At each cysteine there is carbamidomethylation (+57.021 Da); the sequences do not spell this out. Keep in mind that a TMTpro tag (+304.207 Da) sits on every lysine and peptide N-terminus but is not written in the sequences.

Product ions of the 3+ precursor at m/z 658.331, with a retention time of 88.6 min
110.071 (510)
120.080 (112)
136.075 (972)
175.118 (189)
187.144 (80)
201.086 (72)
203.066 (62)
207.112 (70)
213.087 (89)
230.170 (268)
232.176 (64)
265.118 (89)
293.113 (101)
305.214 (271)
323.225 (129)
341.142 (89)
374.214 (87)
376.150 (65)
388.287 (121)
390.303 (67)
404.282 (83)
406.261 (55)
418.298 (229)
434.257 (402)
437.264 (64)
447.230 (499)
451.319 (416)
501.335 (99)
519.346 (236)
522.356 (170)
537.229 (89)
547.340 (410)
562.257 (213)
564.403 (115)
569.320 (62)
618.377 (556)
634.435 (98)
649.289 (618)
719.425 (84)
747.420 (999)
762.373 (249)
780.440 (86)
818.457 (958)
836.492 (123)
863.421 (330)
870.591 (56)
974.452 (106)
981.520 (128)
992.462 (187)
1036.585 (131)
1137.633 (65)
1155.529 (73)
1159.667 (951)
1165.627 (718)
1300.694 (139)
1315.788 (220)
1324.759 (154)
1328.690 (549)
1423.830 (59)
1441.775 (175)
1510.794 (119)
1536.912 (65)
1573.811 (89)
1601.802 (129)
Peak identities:
| m/z | ion |
|---|---|
| 175.12 | y1 +R |
| 447.23 | y4 +ANS |
| 562.26 | y5 +D |
| 649.29 | y6 +S |
| 762.37 | y7 +L |
| 863.42 | y8 +T |
| 992.46 | y9 +E |
| 1155.53 | y10 +Y |
| 434.26 | b1 +E |
| 547.34 | b2 +I |
| 618.38 | b3 +A |
| 747.42 | b4 +E |
| 818.46 | b5 +A |
| 981.52 | b6 +Y |
| 974.45 | y9-H2O |
| 406.26 | a1 |
| 519.35 | a2 |
| 719.43 | a4 |
| 201.09 | internal AE |
| 203.07 | internal SD |
| 265.12 | internal YE-CO |
| 293.11 | internal YE |
| 136.08 | Y immonium |
| 305.21 | intact tag |
What it could be:
1. EIAEAYETLSDANSR, almost certain, 99%
Elemental formula: C77[13C]7H134N20[15N]2O32
Theoretical neutral mass: 1971.9710 Da
Explained intensity: 53%
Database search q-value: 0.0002
Taxon: Mus musculus
Neutral mass: 1971.971 Da
Order not fixed by the main ion series: A12-S14

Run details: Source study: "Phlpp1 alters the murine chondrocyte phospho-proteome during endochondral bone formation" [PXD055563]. The biological material was derived from Mus musculus. Recorded for this sample: material: chondrocytes; extract: total protein (unenriched); fraction: 02. Protease: trypsin. The experiment used Orbitrap Fusion Lumos as its mass spectrometer.